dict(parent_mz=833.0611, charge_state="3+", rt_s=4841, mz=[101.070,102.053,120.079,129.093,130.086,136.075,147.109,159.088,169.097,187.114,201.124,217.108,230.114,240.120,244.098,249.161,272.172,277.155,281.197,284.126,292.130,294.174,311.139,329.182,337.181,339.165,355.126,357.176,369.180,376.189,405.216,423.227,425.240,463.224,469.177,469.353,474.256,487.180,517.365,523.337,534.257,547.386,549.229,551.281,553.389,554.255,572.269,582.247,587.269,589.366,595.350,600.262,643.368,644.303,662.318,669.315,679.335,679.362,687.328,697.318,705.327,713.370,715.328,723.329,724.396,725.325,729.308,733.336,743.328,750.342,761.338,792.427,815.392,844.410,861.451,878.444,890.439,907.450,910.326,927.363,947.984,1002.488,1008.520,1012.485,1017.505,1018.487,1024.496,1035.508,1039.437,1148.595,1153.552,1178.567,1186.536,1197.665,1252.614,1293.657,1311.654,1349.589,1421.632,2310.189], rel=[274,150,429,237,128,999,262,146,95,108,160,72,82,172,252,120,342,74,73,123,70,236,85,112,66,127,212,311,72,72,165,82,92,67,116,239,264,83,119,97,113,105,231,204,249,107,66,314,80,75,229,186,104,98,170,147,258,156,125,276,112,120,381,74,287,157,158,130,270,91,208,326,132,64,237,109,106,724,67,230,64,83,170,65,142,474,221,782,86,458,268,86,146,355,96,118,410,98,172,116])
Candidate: ENENIEESLQYLQDLQQEFK (0.99)
Elemental formula: C108H165N27O41 | Precursor mass error: -1.7 ppm | Bond coverage: 11 of 19 | Measured neutral mass: 2496.161 Da
Annotation: 101.070 -> Q immonium; 120.079 -> F immonium; 130.086 -> y1-NH3; 136.075 -> Y immonium; 201.124 -> int. SL; 277.155 -> y2-NH3; 292.130 -> int. QY; 329.182 -> int. SLQ; 339.165 -> int. ENI-H2O; 355.126 -> b3-H2O; 357.176 -> int. ENI; 405.216 -> y3-H2O; 423.227 -> y3; 487.180 -> b4; 534.257 -> y4-NH3; 551.281 -> y4; 572.269 -> a5; 582.247 -> b5-H2O; 600.262 -> b5; 662.318 -> y5-NH3; 679.335 -> y5; 729.308 -> b6; 792.427 -> y6; 890.439 -> y7-NH3; 907.450 -> y7; 927.363 -> b8-H2O; 1017.505 -> y8-H2O; 1018.487 -> y8-NH3; 1035.508 -> y8; 1148.595 -> y9; 1186.536 -> b10; 1293.657 -> y10-H2O; 1311.654 -> y10; 1349.589 -> b11

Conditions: Proteins were proteolysed with trypsin.